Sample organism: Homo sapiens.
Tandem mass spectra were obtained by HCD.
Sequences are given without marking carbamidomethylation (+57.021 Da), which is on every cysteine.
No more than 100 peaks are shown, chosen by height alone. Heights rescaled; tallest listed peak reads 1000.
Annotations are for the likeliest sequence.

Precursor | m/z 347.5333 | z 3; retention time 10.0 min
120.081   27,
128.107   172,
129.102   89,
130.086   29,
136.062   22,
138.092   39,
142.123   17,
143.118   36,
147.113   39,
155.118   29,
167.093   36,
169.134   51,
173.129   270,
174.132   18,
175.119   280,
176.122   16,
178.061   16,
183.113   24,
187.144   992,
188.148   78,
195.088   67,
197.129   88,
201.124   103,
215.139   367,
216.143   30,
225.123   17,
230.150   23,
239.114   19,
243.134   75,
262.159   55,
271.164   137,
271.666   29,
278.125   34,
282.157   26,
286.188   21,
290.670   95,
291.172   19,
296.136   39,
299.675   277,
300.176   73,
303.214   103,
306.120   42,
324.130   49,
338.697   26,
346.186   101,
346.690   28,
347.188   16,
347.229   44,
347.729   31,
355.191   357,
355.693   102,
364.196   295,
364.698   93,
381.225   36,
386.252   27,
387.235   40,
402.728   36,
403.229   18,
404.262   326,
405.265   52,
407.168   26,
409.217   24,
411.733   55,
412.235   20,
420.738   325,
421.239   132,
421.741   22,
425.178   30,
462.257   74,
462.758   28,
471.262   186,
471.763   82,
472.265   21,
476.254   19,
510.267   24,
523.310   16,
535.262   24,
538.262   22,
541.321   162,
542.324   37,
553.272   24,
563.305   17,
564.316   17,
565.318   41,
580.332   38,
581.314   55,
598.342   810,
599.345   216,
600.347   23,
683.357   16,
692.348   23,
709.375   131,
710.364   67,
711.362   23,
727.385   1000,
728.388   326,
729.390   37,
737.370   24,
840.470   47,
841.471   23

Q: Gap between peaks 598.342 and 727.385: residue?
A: The residue mass of glutamate (E) is 129.043, which matches the gap of 129.043.

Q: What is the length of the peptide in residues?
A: The peptide has 9 residues.

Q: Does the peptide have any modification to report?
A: None.

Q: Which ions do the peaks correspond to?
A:
- y1, 175.119
- y2, 303.214
- y3, 404.262
- y4, 541.321
- y4²⁺, 271.164
- y5, 598.342
- y5²⁺, 299.675
- y6, 727.385
- y6²⁺, 364.196
- y6³⁺, 243.134
- y7, 840.470
- y7²⁺, 420.738
- y8²⁺, 471.262
- b2, 201.124
- y2-NH3, 286.188
- y3-H2O, 386.252
- y3-NH3, 387.235
- y4-H2O, 523.310
- y4-H2O²⁺, 262.159
- y5-H2O, 580.332
- y5-NH3, 581.314
- y5-H2O²⁺, 290.670
- y6-H2O, 709.375
- y6-NH3, 710.364
- y6-H2O²⁺, 355.191
- y7-H2O²⁺, 411.733
- y8-H2O²⁺, 462.257
- b2-H2O, 183.113
- a2, 173.129
- GH-CO internal, 167.093
- TL-CO internal, 187.144
- GH internal, 195.088
- TL-H2O internal, 197.129
- TL internal, 215.139
- TK internal, 230.150
- HT internal, 239.114
- GHT-H2O internal, 278.125
- GHT internal, 296.136
- EGH-H2O internal, 306.120
- EGH internal, 324.130
- EGHT internal, 425.178
- a2 13C, 174.132
- y1 13C, 176.122
- TL-CO internal 13C, 188.148
- TL internal 13C, 216.143
- y4²⁺ 13C, 271.666
- y5-H2O²⁺ 13C, 291.172
- y5²⁺ 13C, 300.176
- y6-H2O²⁺ 13C, 355.693
- y6²⁺ 13C, 364.698
- y3 13C, 405.265
- y7-H2O²⁺ 13C, 412.235
- y7²⁺ 13C, 421.239
- y7²⁺ 13C2, 421.741
- y8-H2O²⁺ 13C, 462.758
- y8²⁺ 13C, 471.763
- y8²⁺ 13C2, 472.265
- y4 13C, 542.324
- y5 13C, 599.345
- y5 13C2, 600.347
- y6-NH3 13C, 711.362
- y6 13C, 728.388
- y6 13C2, 729.390
- y7 13C, 841.471

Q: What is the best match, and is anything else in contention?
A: VTLEGHTKR, firm